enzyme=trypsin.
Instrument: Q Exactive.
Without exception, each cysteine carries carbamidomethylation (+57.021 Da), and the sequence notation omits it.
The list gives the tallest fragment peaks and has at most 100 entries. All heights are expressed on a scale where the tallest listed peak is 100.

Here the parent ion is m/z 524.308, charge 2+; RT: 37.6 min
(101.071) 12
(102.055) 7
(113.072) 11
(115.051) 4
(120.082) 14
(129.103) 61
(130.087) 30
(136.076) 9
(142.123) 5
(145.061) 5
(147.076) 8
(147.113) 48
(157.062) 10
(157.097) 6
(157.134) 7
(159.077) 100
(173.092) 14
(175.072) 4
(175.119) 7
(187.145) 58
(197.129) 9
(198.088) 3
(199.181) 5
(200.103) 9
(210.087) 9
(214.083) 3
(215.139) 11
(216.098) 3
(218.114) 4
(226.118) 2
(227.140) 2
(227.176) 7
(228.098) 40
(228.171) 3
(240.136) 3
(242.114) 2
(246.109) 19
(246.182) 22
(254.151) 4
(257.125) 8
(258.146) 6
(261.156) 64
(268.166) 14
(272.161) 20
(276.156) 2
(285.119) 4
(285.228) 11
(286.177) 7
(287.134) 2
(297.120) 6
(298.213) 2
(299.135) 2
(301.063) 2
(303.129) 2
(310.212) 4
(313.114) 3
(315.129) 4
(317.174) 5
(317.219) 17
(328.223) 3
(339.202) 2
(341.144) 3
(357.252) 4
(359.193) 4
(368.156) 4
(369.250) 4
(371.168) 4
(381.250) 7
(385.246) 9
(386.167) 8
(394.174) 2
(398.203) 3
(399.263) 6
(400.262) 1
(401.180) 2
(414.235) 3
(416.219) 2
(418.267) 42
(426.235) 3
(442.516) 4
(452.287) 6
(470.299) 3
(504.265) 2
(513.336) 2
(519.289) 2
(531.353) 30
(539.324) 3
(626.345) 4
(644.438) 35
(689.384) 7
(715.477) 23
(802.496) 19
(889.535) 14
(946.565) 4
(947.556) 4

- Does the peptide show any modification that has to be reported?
  No, nothing to report.

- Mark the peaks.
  {"147.113": "y1", "246.182": "y2", "317.219": "y3", "418.267": "y4", "531.353": "y5", "644.438": "y6", "715.477": "y7", "802.496": "y8", "889.535": "y9", "946.565": "y10", "159.077": "b2", "246.109": "b3", "129.103": "y1-H2O", "130.087": "y1-NH3", "228.171": "y2-H2O", "400.262": "y4-H2O", "513.336": "y5-H2O", "228.098": "b3-H2O", "315.129": "b4-H2O", "386.167": "b5-H2O", "218.114": "a3", "145.061": "int. GS", "147.076": "int. SS-CO", "157.062": "int. SS-H2O", "173.092": "int. TA", "175.072": "int. SS", "187.145": "int. LT-CO", "197.129": "int. LT-H2O", "199.181": "int. LL-CO", "215.139": "int. LT", "227.176": "int. LL", "254.151": "int. SAL-H2O", "268.166": "int. LTA-H2O", "272.161": "int. SAL", "286.177": "int. LTA", "298.213": "int. ALL", "303.129": "int. GSSA", "310.212": "int. LLT-H2O", "328.223": "int. LLT", "359.193": "int. SSAL", "385.246": "int. SALL", "399.263": "int. ALLT"}

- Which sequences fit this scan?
  TGSSALLTAVK (firm, 99%)